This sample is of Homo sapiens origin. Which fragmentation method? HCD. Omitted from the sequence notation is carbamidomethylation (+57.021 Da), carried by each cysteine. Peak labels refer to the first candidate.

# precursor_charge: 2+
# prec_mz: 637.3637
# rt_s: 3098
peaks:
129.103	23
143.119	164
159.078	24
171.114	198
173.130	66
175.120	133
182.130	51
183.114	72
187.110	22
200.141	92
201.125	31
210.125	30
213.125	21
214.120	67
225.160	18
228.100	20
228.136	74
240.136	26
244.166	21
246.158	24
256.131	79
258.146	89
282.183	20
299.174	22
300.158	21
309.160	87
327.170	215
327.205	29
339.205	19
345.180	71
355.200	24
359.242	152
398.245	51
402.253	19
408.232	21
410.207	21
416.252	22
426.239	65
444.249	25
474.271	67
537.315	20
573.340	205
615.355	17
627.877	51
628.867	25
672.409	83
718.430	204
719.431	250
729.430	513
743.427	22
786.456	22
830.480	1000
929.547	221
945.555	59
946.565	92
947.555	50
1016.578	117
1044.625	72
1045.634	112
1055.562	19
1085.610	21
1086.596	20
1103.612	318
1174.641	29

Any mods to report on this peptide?
No, none.

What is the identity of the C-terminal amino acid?
R = arginine.

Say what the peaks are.
830.480 is y8+, 729.430 is y7+, 1103.612 is y11+, 929.547 is y9+, 327.170 is b4-H2O+, 573.340 is y5+, 171.114 is b2+, 143.119 is a2+, 359.242 is y3+, 175.120 is y1+, 1016.578 is y10+, 258.146 is b3+, 672.409 is y6+, 183.114 is VT-H2O internal, 345.180 is b4+, 474.271 is y4+, 173.130 is VT-CO internal, 426.239 is b5-H2O+, 201.125 is VT internal, 1174.641 is y12+, 240.136 is b3-H2O+, 444.249 is b5+, 159.078 is AS internal, 246.158 is y2+, 416.252 is a5+, 187.110 is SV internal, 1085.610 is y11-H2O+, 300.158 is DLA internal, 1086.596 is y11-NH3+

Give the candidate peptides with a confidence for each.
VASSVTGVVDLAR
Posterior probability: 99%

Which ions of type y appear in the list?
y1, y2, y3, y4, y5, y6, y7, y8, y9, y10, y11 and y12.

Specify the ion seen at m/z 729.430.
m/z 729.430 represents y7+, namely the last 7 residues (GVVDLAR), charge 1+.

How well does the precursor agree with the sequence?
+7.1 ppm, based on a calculated m/z of 637.3592.